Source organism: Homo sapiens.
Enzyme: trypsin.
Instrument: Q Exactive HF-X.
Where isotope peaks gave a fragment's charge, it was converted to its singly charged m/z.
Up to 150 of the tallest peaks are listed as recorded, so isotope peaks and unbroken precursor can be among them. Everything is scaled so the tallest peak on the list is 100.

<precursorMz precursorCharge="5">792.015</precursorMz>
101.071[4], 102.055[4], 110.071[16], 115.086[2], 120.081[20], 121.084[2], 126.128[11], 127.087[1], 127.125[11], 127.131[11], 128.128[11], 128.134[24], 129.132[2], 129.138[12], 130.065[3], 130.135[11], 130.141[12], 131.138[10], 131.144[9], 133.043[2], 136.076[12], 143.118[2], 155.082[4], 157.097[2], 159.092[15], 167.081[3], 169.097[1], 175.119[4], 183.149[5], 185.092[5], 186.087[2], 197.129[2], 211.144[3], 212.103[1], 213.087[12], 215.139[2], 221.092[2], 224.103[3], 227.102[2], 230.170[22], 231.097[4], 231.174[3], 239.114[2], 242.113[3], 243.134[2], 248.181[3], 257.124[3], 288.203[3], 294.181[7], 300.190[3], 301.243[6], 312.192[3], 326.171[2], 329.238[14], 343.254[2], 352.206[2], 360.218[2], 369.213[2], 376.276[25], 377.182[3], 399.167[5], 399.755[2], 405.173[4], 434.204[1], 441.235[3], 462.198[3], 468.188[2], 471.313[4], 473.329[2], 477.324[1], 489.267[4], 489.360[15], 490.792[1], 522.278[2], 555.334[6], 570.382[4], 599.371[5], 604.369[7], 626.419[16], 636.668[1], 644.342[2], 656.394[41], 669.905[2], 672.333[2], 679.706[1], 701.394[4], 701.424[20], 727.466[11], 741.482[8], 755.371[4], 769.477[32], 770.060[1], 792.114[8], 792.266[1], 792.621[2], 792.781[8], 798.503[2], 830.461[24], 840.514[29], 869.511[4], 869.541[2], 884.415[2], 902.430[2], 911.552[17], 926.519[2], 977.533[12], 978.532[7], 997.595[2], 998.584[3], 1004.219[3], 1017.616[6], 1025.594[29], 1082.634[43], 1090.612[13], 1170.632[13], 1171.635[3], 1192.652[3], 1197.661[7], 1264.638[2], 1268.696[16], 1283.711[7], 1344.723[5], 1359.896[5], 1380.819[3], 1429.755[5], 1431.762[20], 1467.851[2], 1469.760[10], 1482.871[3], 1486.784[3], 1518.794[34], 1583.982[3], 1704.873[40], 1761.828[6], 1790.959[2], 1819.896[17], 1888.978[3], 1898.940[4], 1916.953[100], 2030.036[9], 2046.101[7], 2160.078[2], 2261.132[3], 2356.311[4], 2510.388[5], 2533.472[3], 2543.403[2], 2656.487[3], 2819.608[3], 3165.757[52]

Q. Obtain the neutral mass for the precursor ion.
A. First m/z − 1.00728, then × 5: 3955.039 Da.

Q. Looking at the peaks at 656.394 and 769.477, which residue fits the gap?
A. The spacing comes out at 113.083. That corresponds to leucine or isoleucine (L/I), residue mass 113.084.

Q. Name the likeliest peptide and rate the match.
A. [TMT6plex]-LQQGLAANPSGYGPLTELPDWSYADGRPAPPMK[TMT6plex]
Reliability: 99%
Lower-ranked matches: n/a

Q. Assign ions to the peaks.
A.
101.071  Q immonium
102.055  E immonium
126.128  reporter
127.087  internal-GP-CO
127.125  reporter
127.131  reporter
128.128  reporter
128.134  reporter
129.132  reporter
129.138  reporter
130.135  reporter
130.141  reporter
131.138  reporter
131.144  reporter
136.076  Y immonium
155.082  internal-GP
157.097  internal-PS-CO
159.092  W immonium
167.081  internal-PS-H2O
169.097  internal-PA
183.149  internal-PL-CO
185.092  internal-PS
186.087  internal-QG
197.129  internal-LT-H2O
211.144  internal-PL
212.103  internal-NP
213.087  internal-PD
215.139  internal-LT
221.092  internal-GY
224.103  internal-PSG-H2O
230.170  tag ion
231.097  internal-TE
231.174  tag ion isotope
242.113  internal-PSG
243.134  internal-EL
257.124  internal-QQ
294.181  internal-PLT-H2O
312.192  internal-PLT
326.171  internal-LPD
343.254  b1+
369.213  internal-GPLT
376.276  y1+
399.167  internal-PDW
441.235  internal-PLTE
462.198  internal-PSGYG
471.313  b2+
599.371  b3+
604.369  y3+
656.394  b4+
701.424  y4+
741.482  a5+
769.477  b5+
840.514  b6+
869.511  y6+
911.552  b7+
997.595  a8+
1025.594  b8+
1082.634  y8+
1192.652  b10-NH3+
1197.661  y9+
1268.696  y10+
1429.755  b12+
1431.762  y11+
1469.760  b13-NH3+
1486.784  b13+
1518.794  y12+
1704.873  y13+
1819.896  y14+
1898.940  y15-H2O+
1916.953  y15+
2030.036  y16+

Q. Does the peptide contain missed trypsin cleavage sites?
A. It has none.

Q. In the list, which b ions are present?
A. b1, b2, b3, b4, b5, b6, b7, b8, b12 and b13.

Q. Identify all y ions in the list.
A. y1, y3, y4, y6, y8, y9, y10, y11, y12, y13, y14, y15 and y16.